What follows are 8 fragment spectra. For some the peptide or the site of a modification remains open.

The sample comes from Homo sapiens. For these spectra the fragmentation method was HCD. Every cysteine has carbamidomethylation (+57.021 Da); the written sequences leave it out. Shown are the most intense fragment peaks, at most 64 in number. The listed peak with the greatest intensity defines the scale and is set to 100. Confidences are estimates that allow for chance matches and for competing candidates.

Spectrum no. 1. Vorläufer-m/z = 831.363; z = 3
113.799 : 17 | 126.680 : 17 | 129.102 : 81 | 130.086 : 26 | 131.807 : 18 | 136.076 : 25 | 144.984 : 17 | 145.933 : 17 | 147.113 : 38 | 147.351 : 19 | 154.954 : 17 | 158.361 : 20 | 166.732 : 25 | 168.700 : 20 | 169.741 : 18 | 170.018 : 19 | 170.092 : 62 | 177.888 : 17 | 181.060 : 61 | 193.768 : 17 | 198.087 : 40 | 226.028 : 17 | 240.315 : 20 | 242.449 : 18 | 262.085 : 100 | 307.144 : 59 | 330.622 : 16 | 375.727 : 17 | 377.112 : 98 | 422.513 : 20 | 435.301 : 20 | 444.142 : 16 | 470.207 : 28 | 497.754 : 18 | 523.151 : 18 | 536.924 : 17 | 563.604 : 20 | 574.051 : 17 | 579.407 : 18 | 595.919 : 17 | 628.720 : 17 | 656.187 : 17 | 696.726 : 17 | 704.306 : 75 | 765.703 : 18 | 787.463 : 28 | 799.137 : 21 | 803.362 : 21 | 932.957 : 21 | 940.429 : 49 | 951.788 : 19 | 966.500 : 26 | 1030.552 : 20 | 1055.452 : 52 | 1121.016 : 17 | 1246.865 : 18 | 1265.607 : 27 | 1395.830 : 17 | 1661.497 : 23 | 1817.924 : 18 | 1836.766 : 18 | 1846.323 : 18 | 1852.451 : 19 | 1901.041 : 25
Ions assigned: 147.11 (y1), 307.14 (y2), 470.21 (y3), 704.31 (y5), 940.43 (y7), 1055.45 (y8), 1265.61 (y10), 262.09 (b2), 377.11 (b3), 129.10 (y1-H2O), 130.09 (y1-NH3), 198.09 (b2-CH4SO), 523.15 (b4-NH3), 136.08 (Imm-Y)
Interpretation: NM(ox)DYGMQEKNPIDHVSFYCK (prob. 99%)
Mods: oxidation on M2
Calculated monoisotopic mass: 2491.0607 Da
From protein: Deoxynucleoside triphosphate triphosphohydrolase SAMHD1 (SAMHD1, Q9Y3Z3)
Protein positions: 504-523
Taxon: Homo sapiens

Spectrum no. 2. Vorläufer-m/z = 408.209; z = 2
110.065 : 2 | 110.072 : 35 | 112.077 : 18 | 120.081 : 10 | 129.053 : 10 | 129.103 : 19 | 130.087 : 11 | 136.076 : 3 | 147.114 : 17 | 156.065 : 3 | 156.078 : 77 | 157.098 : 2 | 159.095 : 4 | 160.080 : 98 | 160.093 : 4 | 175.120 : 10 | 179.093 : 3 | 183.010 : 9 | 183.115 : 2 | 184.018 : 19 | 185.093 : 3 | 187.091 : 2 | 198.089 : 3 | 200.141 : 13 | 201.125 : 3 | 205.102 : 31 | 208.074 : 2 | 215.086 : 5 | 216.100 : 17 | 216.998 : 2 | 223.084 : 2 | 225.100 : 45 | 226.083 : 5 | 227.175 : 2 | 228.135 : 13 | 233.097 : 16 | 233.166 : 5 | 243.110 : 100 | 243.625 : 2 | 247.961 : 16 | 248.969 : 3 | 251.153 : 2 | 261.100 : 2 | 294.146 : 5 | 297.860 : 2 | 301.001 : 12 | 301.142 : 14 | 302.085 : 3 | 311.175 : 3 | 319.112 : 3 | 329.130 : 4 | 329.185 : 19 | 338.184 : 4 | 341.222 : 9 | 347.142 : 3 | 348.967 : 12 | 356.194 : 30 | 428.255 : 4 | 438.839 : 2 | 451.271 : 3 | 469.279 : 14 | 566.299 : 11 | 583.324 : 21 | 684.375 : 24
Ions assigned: 156.08 (y1), 243.11 (y2), 356.19 (y3), 469.28 (y4), 583.32 (y5), 684.38 (y6), 233.10 (b2), 347.14 (b3), 225.10 (y2-H2O), 338.18 (y3-H2O), 451.27 (y4-H2O), 566.30 (y5-NH3), 215.09 (b2-H2O), 329.13 (b3-H2O), 205.10 (a2), 183.12 (int LS-H2O), 198.09 (int TN-H2O), 200.14 (int NL-CO), 201.13 (int LS), 216.10 (int TN), 227.18 (int LL), 228.14 (int NL), 311.18 (int TNL-H2O), 329.19 (int TNL), 341.22 (int NLL), 428.26 (int NLLS), 110.07 (Imm-H)
Interpretation: MTNLLSH (prob. 99%)
Mods: none
Calculated monoisotopic mass: 814.4007 Da
From protein: Zinc finger protein 133 (ZNF133, P52736)
Protein positions: 226-232
Taxon: Homo sapiens

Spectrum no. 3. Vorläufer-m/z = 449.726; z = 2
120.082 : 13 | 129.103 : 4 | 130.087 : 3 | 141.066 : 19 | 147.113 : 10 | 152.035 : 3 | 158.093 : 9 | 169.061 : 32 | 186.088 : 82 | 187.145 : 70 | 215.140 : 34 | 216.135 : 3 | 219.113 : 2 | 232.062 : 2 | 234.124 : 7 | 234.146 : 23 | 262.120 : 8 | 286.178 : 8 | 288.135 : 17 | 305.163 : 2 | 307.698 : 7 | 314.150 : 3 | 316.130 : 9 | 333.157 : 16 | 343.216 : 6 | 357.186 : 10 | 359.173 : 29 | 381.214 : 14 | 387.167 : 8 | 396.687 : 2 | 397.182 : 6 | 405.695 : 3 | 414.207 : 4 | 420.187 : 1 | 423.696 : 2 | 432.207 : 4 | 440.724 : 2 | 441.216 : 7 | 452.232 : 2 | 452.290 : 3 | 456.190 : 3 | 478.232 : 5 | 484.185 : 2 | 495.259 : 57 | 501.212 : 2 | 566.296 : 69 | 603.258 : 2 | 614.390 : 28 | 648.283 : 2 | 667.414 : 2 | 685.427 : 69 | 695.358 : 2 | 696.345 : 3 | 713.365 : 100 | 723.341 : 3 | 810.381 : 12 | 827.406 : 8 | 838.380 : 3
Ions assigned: 147.11 (y1), 234.15 (y2), 381.21 (y3), 495.26 (y4), 566.30 (y5), 713.37 (y6), 357.19 (y6++), 827.41 (y7), 414.21 (y7++), 186.09 (b2), 333.16 (b3), 129.10 (y1-H2O), 130.09 (y1-NH3), 216.14 (y2-H2O), 478.23 (y4-NH3), 695.36 (y6-H2O), 696.35 (y6-NH3), 810.38 (y7-NH3), 405.70 (y7-NH3++), 169.06 (b2-NH3), 316.13 (b3-NH3), 387.17 (b4-NH3), 501.21 (b5-NH3), 648.28 (b6-NH3), 158.09 (a2), 305.16 (a3), 440.72 (parent-H2O++), 441.22 (parent-NH3++), 219.11 (int FA), 234.12 (int NF-CO), 262.12 (int NF), 420.19 (int ANFS), 120.08 (Imm-F)
Interpretation: ANFANFSK (prob. 99%)
Mods: none
Calculated monoisotopic mass: 897.4345 Da
From protein: Clathrin interactor 1 (CLINT1, Q14677)
Protein positions: 618-625
Taxon: Homo sapiens

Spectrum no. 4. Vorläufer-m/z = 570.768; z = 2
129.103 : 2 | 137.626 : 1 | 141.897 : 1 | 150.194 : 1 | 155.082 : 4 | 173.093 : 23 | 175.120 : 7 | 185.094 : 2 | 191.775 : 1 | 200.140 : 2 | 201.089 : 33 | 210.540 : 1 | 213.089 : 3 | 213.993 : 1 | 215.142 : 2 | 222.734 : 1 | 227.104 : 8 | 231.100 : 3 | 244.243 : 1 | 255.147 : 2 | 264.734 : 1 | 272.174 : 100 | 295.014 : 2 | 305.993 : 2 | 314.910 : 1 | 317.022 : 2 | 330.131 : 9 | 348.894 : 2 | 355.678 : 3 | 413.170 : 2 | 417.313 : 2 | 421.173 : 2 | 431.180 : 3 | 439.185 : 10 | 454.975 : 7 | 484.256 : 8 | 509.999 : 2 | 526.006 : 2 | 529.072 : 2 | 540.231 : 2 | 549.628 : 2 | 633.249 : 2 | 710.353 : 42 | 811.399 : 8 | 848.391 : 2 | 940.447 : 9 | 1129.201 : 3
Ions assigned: 175.12 (y1), 272.17 (y2), 484.26 (y4), 710.35 (y6), 355.68 (y6++), 811.40 (y7), 940.45 (y8), 201.09 (b2), 330.13 (b3), 431.18 (b4), 255.15 (y2-NH3), 413.17 (b4-H2O), 173.09 (a2), 185.09 (int PD-CO), 213.09 (int PD), 227.10 (int PE), 231.10 (int ET), 439.19 (int PEPD)
Interpretation: AEETPEPDPR (prob. 99%)
Mods: none
Calculated monoisotopic mass: 1139.5095 Da
From protein: Leucine-rich repeat-containing protein 10 (LRRC10, Q5BKY1)
Protein positions: 241-250
Taxon: Homo sapiens

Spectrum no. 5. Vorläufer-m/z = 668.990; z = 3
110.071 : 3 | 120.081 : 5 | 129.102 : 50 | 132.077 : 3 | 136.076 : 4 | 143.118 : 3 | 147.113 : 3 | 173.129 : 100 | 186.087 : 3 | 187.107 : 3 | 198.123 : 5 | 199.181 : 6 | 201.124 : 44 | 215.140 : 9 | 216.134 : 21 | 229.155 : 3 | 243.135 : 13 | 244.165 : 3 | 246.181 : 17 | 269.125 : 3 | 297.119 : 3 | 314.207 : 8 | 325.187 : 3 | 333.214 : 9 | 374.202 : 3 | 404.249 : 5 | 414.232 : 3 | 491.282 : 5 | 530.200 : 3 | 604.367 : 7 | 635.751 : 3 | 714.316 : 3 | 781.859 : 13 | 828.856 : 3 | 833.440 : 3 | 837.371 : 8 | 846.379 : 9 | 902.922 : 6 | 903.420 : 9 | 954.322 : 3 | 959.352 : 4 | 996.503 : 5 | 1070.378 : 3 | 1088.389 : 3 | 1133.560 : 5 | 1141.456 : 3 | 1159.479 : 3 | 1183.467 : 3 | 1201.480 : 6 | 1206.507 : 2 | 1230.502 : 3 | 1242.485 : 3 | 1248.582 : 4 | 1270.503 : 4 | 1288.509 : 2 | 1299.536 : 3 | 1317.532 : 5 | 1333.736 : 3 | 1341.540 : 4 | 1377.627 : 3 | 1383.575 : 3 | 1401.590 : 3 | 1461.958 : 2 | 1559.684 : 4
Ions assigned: 246.18 (y2), 333.21 (y3), 404.25 (y4), 491.28 (y5), 604.37 (y6), 833.44 (y8), 996.50 (y9), 1133.56 (y10), 1248.58 (y11), 1377.63 (y12), 781.86 (y14++), 846.38 (y15++), 902.92 (y16++), 201.12 (b2), 314.21 (b3), 1401.59 (b12), 229.16 (y2-NH3), 837.37 (y15-H2O++), 1383.58 (b12-H2O), 173.13 (a2), 186.09 (int GQ), 198.12 (int SK-H2O), 215.14 (int LE-CO), 216.13 (int SK), 243.14 (int LE), 374.20 (int SASK), 530.20 (int DHYN), 110.07 (Imm-H), 136.08 (Imm-Y), 903.42 (y16++ M+1)
Interpretation: SLLEGQEDHYNN(deam)LSASKV (prob. 55%); alternatively SLLEGQEDHYN(deam)NLSASKV (prob. 40%)
The fragments leave the site open.
From protein: Keratin, type I cytoskeletal 19 (KRT19, P08727)
Protein positions: 382-399
Taxon: Homo sapiens

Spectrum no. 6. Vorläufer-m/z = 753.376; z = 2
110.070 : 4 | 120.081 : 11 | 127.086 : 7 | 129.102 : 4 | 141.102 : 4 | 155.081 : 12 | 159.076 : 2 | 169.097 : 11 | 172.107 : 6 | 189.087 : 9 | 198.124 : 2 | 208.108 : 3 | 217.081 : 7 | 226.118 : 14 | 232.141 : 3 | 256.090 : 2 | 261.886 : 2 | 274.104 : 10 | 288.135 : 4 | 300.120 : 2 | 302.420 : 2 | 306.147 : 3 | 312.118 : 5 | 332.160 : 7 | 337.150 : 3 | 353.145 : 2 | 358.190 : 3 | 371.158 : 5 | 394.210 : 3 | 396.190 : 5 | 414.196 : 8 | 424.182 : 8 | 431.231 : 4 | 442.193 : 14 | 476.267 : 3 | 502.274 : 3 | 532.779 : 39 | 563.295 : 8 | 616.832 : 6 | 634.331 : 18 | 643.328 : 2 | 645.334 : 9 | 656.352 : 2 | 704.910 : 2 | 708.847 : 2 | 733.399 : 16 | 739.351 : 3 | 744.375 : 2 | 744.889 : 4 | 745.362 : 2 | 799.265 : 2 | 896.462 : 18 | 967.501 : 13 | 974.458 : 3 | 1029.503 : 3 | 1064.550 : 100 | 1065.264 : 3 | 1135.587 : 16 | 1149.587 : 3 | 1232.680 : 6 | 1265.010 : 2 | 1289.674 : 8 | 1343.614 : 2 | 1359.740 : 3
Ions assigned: 476.27 (y4), 563.30 (y5), 634.33 (y6), 733.40 (y7), 896.46 (y8), 967.50 (y9), 1064.55 (y10), 532.78 (y10++), 1135.59 (y11), 616.83 (y12++), 1289.67 (y13), 645.33 (y13++), 217.08 (b2), 274.10 (b3), 371.16 (b4), 442.19 (b5), 256.09 (b3-H2O), 353.15 (b4-H2O), 424.18 (b5-H2O), 189.09 (a2), 414.20 (a5), 744.38 (parent-H2O++), 127.09 (int GP-CO), 141.10 (int PA-CO), 155.08 (int GP), 159.08 (int AS), 169.10 (int PA), 226.12 (int GPA), 332.16 (int PAY), 431.23 (int PAYV), 120.08 (Imm-F)
Interpretation: SEGPAPAYVASGPFR (prob. 90%)
Mods: none
Calculated monoisotopic mass: 1504.7310 Da
From protein: Atypical kinase COQ8A, mitochondrial (COQ8A, Q8NI60)
Protein positions: 112-126
Taxon: Homo sapiens

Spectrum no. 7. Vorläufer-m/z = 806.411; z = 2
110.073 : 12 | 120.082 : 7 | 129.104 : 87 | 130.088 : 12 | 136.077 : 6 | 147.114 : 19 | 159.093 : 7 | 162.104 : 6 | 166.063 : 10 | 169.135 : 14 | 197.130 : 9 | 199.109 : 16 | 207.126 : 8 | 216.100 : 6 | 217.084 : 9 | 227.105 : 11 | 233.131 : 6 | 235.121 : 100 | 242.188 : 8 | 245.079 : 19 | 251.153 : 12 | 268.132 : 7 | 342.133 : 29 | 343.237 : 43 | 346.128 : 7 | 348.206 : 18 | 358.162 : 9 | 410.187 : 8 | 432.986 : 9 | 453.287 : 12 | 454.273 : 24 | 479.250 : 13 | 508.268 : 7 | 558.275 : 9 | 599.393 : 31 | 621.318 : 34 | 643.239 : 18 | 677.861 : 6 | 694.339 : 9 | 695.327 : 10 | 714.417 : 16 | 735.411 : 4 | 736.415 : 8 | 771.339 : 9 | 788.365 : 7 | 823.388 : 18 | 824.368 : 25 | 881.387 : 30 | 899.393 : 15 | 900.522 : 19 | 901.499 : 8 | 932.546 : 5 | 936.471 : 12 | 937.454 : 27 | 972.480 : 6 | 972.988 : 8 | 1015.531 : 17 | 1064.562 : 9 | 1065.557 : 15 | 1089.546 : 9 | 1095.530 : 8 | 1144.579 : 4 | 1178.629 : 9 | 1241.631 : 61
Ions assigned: 147.11 (y1), 343.24 (y3), 599.39 (y5), 714.42 (y6), 1015.53 (y8), 508.27 (y8++), 1144.58 (y9), 1241.63 (y10), 621.32 (y10++), 677.86 (y11++), 129.10 (y1-H2O), 130.09 (y1-NH3), 453.29 (y4-H2O), 454.27 (y4-NH3), 342.13 (int PED), 558.28 (int WDKQ), 643.24 (int PEDWD), 771.34 (int PEDWDK), 159.09 (Imm-W)
Interpretation: QELPEDWDKQPVK (prob. 99%)
Mods: none
Calculated monoisotopic mass: 1610.7940 Da
From protein: Protein disulfide-isomerase (P4HB, P07237)
Protein positions: 358-370
Taxon: Homo sapiens

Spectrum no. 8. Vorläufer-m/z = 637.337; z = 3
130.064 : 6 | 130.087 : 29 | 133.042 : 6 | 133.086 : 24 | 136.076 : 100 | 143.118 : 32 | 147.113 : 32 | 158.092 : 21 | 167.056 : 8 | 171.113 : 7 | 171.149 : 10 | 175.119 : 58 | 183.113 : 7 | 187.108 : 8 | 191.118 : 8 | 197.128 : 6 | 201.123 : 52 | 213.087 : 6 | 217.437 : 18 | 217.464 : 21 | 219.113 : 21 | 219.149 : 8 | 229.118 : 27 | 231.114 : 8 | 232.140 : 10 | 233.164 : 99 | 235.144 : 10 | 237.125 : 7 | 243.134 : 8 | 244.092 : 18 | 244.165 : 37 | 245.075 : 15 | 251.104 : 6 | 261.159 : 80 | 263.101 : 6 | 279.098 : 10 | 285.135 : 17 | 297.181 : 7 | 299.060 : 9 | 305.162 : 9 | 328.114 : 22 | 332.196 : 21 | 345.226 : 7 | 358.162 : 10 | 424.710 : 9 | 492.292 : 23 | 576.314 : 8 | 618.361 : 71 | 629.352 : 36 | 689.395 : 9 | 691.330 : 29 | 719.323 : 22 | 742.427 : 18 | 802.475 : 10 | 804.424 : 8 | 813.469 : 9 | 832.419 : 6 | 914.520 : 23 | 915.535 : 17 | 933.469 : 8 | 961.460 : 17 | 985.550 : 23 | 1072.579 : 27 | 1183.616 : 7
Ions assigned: 175.12 (y1), 232.14 (y2), 345.23 (y3), 492.29 (y4), 629.35 (y5), 742.43 (y6), 813.47 (y7), 914.52 (y8), 985.55 (y9), 1072.58 (y10), 261.16 (b2), 332.20 (b3), 158.09 (y1-NH3), 1183.62 (y11-NH3), 576.31 (b5-H2O), 233.16 (a2), 143.12 (int AV-CO), 171.11 (int AV), 191.12 (int FA-CO), 219.11 (int FA), 244.09 (int DQ), 251.10 (int YD-CO), 279.10 (int YD), 285.14 (int HF), 136.08 (Imm-Y)
Interpretation: LFAVYDQSATALHFLGR via the M+1 peak (prob. 90%)
Mods: none
Calculated monoisotopic mass: 1907.9894 Da
From protein: Angiotensinogen (AGT, P01019)
Protein positions: 452-468
Taxon: Homo sapiens